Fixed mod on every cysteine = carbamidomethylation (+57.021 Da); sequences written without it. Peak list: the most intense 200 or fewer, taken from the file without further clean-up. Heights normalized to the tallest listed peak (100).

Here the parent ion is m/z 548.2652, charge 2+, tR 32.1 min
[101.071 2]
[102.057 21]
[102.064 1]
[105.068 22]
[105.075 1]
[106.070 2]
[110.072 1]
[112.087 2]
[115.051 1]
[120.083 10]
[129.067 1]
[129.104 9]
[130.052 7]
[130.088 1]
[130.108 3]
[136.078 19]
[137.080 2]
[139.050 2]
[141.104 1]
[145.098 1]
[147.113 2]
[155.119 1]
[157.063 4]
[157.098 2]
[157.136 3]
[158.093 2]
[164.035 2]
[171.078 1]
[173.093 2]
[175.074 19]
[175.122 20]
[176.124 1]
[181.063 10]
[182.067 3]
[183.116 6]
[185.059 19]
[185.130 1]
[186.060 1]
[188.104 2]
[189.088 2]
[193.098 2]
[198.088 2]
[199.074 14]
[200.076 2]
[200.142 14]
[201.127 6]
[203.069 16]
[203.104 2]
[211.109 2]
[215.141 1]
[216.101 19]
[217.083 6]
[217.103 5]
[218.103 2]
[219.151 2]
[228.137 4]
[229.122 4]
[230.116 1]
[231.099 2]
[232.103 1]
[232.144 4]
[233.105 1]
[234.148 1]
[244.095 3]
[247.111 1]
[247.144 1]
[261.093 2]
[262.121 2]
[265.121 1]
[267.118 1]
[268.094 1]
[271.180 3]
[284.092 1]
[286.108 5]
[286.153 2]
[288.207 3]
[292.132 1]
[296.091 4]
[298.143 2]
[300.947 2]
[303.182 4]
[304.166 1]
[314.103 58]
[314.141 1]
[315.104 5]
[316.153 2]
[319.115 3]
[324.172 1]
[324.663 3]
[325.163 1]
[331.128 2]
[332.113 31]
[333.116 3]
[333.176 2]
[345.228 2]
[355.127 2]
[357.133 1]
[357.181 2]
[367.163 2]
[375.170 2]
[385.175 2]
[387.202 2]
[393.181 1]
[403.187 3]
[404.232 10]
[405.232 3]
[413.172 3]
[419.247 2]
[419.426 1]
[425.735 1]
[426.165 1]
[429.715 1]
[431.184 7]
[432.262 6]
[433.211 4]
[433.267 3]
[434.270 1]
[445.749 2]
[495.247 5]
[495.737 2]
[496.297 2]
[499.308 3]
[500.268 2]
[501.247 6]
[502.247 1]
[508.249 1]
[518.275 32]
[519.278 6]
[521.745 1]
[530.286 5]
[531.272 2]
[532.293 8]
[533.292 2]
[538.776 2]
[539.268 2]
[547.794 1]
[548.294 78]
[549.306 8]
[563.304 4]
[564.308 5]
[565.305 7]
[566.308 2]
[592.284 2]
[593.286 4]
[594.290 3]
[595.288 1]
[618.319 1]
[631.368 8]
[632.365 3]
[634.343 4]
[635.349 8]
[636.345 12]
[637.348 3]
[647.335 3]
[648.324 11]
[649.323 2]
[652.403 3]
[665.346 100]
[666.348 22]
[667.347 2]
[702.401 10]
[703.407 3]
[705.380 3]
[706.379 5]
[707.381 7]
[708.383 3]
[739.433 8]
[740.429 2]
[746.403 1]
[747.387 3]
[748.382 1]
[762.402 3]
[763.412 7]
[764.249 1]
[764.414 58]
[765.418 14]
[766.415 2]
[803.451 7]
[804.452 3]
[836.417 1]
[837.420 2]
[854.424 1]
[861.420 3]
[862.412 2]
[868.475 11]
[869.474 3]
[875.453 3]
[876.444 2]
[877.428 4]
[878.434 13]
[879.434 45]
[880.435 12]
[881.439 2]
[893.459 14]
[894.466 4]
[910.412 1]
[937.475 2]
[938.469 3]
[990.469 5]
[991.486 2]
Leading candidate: DSEVFNTQR
Probability correct: 0.99
Molecular formula: C45H70N14O18 | Calculated monoisotopic mass: 1094.4993 Da | Precursor mass error: +15.1 ppm | Matched intensity: 51% | Cleavages seen: 7 of 8 | Order not shown by the fragments: D1-S2
Interpreted peaks: 665.35 y5 | 314.10 b3-H2O | 764.41 y6 | 518.28 y4 | 332.11 b3 | 666.35 y5 13C | 102.06 immonium E | 175.12 y1 | 216.10 int(NT) | 175.07 a2 | 185.06 b2-H2O | 203.07 b2 | 199.07 int(SE-H2O) | 765.42 y6 13C | 893.46 y7 | 648.32 y5-NH3 | 404.23 y3 | 120.08 immonium F | 431.18 b4 | 217.08 int(SE) | 201.13 int(EV-CO) | 501.25 y4-NH3 | 519.28 y4 13C | 217.10 int(NT) 13C | 315.10 b3-H2O 13C | 303.18 y2 | 894.47 y7 13C | 229.12 int(EV) | 747.39 y6-NH3 | 333.12 b3 13C | 875.45 y7-H2O | 413.17 b4-H2O | 324.66 y5-NH3 2+ | 647.34 y5-H2O | 403.19 a4 | 405.23 y3 13C | 387.20 y3-NH3 | 189.09 int(SE-CO) | 649.32 y5-NH3 13C | 158.09 y1-NH3 | 101.07 immonium Q | 766.42 y6 13C2 | 500.27 y4-H2O | 286.15 y2-NH3 | 198.09 int(NT-H2O) | 316.15 int(SEV) | 211.11 int(EV-H2O) | 667.35 y5 13C2 | 188.10 int(NT-CO) | 200.08 int(SE-H2O) 13C | 262.12 int(FN) | 333.18 y5 2+ | 298.14 int(SEV-H2O) | 112.09 immonium R-NH3 | 746.40 y6-H2O | 230.12 int(TQ) | 502.25 y4-NH3 13C | 324.17 y5-H2O 2+ | 176.12 y1 13C | 186.06 b2-H2O 13C | 325.16 y5-NH3 2+ 13C
Another precursor seems to contribute: NIESGVAHIR (2+, m/z 548.31): 228.14 b2 | 288.21 y2 | 357.18 b3 | 652.40 y6 | 739.43 y7 | 868.48 y8

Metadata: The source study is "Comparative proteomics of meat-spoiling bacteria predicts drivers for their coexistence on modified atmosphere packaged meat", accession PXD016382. Experimental condition: material: bacterial cells; medium: meat simulation medium; time: exponential growth phase. The sample was digested using trypsin. Recorded with HCD fragmentation (instrument: Q Exactive HF-X).